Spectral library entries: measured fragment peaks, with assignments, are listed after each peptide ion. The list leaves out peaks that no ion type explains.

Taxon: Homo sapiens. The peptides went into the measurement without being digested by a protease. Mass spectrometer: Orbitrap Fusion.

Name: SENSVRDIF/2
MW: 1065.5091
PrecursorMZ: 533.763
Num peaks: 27
120.081 17 Imm-F
166.086 15 y1
189.087 38 a2
199.071 2 b2-H2O
201.123 2 internal DI-CO
202.082 3 internal NS
217.082 19 b2
229.118 2 internal DI
301.151 2 internal NSV
331.125 3 b3
400.146 2 b4-H2O
457.251 3 internal NSVR
458.235 4 internal SVRD
550.299 12 y4
649.366 17 y5
673.326 3 b6
736.400 35 y6
771.327 9 b7-NH3
788.353 52 b7
832.430 5 y7-H2O
833.415 19 y7-NH3
850.443 100 y7
873.442 12 a8
901.436 7 b8
961.478 3 y8-H2O
962.459 2 y8-NH3
979.485 3 y8
Reliability: near certain, 99%

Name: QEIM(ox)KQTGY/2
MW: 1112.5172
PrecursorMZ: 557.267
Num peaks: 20
101.071 31 a1
104.053 18 Imm-M
136.076 76 Imm-Y
182.082 94 y1
230.114 43 a2
239.103 100 y2
240.098 45 b2-H2O
241.081 22 b2-NH3
258.109 46 b2
340.152 16 y3
354.166 25 b3-NH3
500.218 29 b4-H2O
501.205 21 b4-NH3
596.303 33 y5
679.342 31 y6-CH4SO
743.339 40 y6
792.429 21 y7-CH4SO
839.403 19 y7-NH3
856.426 31 y7
932.449 19 b8
Reliability: near certain, 99%

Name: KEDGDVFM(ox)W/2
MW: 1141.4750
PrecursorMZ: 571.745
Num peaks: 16
102.055 26 Imm-E
120.081 100 Imm-F
159.092 54 Imm-W
205.097 46 y1
240.135 13 b2-H2O
288.135 24 y2-CH4SO
352.134 25 y2
435.203 12 y3-CH4SO
545.222 36 b5
616.293 14 a6
644.291 99 b6
706.323 11 y6-CH4SO
763.365 12 a7
773.346 16 b7-H2O
791.360 99 b7
874.398 53 b8-CH4SO
Reliability: near certain, 99%